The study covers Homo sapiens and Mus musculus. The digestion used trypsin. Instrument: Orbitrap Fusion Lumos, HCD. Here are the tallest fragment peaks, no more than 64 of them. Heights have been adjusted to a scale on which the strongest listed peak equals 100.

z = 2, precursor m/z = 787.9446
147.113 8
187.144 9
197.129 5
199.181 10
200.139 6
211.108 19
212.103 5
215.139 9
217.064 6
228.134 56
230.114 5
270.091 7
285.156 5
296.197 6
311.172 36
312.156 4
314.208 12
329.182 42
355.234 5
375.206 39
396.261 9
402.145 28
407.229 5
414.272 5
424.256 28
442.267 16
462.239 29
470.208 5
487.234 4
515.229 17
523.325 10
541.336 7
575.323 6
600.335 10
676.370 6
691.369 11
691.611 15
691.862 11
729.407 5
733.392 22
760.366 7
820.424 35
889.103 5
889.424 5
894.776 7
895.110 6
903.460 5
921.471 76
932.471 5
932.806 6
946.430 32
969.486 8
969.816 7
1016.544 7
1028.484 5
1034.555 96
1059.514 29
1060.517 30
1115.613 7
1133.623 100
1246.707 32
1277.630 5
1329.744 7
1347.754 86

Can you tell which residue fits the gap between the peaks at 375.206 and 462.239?
Measured gap 87.033 versus residue mass 87.032: a match to serine (S).

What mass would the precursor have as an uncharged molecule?
The expression (m/z − 1.00728) × 2 evaluates to 1573.875 Da.

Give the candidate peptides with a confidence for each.
VQTIVLTSGTLSPMK (0.99)

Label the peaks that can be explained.
147.113 (y1) | 187.144 (internal-TI-28) | 197.129 (internal-TI-18) | 200.139 (a2) | 211.108 (b2-17) | 212.103 (internal-QT-18) | 215.139 (internal-TI) | 228.134 (b2) | 230.114 (internal-QT) | 296.197 (internal-TIV-18) | 311.172 (b3-18) | 312.156 (b3-17) | 314.208 (internal-TIV) | 329.182 (b3) | 375.206 (y3) | 414.272 (a4) | 424.256 (b4-18) | 442.267 (b4) | 462.239 (y4) | 523.325 (b5-18) | 541.336 (b5) | 575.323 (y5) | 676.370 (y6) | 729.407 (y14-18(2+)) | 733.392 (y7) | 820.424 (y8) | 903.460 (y9-18) | 921.471 (y9) | 1016.544 (y10-18) | 1034.555 (y10) | 1115.613 (y11-18) | 1133.623 (y11) | 1246.707 (y12) | 1329.744 (y13-18) | 1347.754 (y13)